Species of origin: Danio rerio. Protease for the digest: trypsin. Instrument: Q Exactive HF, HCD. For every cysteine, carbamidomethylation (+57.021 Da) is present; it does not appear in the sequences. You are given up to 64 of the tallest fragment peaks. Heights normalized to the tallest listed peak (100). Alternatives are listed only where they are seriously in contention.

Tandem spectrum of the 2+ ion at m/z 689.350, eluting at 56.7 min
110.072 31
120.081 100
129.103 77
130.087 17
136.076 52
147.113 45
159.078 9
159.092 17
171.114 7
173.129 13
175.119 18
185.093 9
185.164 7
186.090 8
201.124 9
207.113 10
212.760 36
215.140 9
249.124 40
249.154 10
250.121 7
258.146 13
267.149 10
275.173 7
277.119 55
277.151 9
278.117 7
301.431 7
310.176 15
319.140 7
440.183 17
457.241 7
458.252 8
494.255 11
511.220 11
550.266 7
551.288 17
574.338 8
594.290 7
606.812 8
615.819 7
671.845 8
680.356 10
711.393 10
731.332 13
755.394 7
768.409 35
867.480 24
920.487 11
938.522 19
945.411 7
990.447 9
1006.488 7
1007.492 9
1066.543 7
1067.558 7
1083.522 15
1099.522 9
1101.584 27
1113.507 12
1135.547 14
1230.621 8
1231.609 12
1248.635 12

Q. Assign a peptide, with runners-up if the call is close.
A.
1. FEYAVGHWLQK (99%)

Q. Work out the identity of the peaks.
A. y1 +K (147.113), y2 +Q (275.173), y4 +WL (574.338), y5 +H (711.393), y6 +G (768.409), y7 +V (867.480), y8 +A (938.522), y9 +Y (1101.584), y9 2+ (551.288), y10 +E (1230.621), y10 2+ (615.819), b2 +FE (277.119), b3 +Y (440.183), b4 +A (511.220), b8 (990.447), b10 +LQ (1231.609), y1-H2O (129.103), y1-NH3 (130.087), y2-NH3 (258.146), y10-H2O 2+ (606.812), a2 (249.124), precursor-H2O 2+ (680.356), int. AV (171.114), int. GHWL (494.255), imm H (110.072), imm F (120.081), imm Y (136.076), imm W (159.092)

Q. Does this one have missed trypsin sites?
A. The peptide contains none.

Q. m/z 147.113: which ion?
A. m/z 147.113 = y1; the last residue (K), charge 1+.

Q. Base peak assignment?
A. m/z 120.081, ion imm F, the immonium ion of phenylalanine.

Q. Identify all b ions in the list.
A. b2, b3, b4, b8 and b10.